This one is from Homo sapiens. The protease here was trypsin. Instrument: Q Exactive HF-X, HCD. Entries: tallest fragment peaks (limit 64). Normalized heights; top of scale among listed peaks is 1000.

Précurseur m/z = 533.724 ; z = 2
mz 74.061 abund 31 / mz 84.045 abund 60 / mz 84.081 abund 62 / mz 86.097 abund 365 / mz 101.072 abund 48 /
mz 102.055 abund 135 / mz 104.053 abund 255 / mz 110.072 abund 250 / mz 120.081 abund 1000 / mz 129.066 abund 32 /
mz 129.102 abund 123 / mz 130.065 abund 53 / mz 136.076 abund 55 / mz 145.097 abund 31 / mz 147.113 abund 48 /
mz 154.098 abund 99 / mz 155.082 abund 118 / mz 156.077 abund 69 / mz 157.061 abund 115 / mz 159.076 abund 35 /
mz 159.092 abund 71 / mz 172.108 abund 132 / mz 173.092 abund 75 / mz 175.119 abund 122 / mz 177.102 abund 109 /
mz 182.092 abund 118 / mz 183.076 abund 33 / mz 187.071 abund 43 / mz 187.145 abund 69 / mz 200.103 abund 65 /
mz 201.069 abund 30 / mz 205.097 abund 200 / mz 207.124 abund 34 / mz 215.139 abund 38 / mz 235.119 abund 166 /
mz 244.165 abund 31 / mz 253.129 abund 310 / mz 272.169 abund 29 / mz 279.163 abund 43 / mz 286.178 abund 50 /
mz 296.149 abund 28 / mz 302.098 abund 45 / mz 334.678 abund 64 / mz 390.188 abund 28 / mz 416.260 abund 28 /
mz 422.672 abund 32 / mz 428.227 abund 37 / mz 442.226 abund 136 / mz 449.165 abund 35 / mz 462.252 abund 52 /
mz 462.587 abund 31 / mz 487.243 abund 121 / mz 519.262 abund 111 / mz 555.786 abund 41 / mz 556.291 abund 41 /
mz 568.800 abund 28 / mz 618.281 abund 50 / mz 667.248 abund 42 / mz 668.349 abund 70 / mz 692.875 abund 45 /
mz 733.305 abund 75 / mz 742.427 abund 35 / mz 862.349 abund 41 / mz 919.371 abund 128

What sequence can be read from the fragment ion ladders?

For precursor m/z 533.724 and charge 2+: neutral mass 1065.433 Da.

The y ladder begins at 19.018 (water plus a proton) and is read from the C-terminus:
y1 156.077: +137.059 = H
y2 253.129: +97.052 = P
y3 390.188: +137.059 = H
y4 487.243: +97.055 = P
y5 618.281: +131.038 = M
y6 733.305: +115.024 = D
y7 862.349: +129.044 = E
y8 919.371: +57.022 = G
Step from the last y ion to MH+: 147.07 = F

b ladder from the N-terminus, baseline proton = 1.007:
b2 205.097: +204.090 = a gap that could be F + G
b4 449.165: +244.068 = a gap that could be D + E

The spectrum matches FGEDMPHPH, whose calculated mass is 1065.434 Da.

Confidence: 99%
Annotation: {"y1": 156.077, "y2": 253.129, "y3": 390.188, "y4": 487.243, "y5": 618.281, "y6": 733.305, "y7": 862.349, "y8": 919.371, "b2": 205.097, "b4": 449.165, "y2-H2O": 235.119, "y7-H2O 2+": 422.672, "a2": 177.102, "internal GE-CO": 159.076, "internal GE": 187.071, "internal GED": 302.098, "imm(E-H2O)": 84.045, "imm(E)": 102.055, "imm(M)": 104.053, "imm(H)": 110.072, "imm(F)": 120.081}